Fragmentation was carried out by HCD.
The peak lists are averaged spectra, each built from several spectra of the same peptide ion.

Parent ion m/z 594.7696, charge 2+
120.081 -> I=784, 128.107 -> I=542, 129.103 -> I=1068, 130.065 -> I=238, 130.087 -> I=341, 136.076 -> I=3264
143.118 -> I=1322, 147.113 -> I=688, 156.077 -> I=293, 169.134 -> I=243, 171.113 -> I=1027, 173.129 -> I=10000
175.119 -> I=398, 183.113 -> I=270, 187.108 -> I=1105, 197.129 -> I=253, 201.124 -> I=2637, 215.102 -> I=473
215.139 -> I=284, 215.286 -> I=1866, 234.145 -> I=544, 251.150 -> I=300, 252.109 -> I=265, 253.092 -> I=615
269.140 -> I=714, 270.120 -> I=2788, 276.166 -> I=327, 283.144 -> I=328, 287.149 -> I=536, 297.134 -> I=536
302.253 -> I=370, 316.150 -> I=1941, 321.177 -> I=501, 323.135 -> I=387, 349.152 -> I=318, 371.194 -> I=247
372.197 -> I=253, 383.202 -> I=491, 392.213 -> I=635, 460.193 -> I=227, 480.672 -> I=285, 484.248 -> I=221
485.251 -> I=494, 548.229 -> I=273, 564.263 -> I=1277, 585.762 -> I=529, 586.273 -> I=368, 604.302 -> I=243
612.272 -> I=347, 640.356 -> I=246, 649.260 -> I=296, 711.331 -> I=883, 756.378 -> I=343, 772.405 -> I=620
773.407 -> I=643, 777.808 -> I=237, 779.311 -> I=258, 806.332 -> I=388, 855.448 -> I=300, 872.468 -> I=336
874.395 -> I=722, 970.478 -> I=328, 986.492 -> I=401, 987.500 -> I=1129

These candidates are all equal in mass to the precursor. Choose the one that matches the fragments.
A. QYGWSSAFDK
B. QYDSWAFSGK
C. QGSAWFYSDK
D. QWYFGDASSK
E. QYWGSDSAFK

Answer: D

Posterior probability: 0.99
Fragment matches: 147.113 = y1 | 234.145 = y2 | 321.177 = y3 | 392.213 = y4 | 564.263 = y6 | 711.331 = y7 | 874.395 = y8 | 129.103 = y1-H2O | 130.087 = y1-NH3 | 297.134 = b2-H2O | 460.193 = b3-H2O | 779.311 = b6-H2O | 287.149 = a2 | 585.762 = p-H2O++ | 120.081 = imm. F | 136.076 = imm. Y | 586.273 = p-H2O++ iso1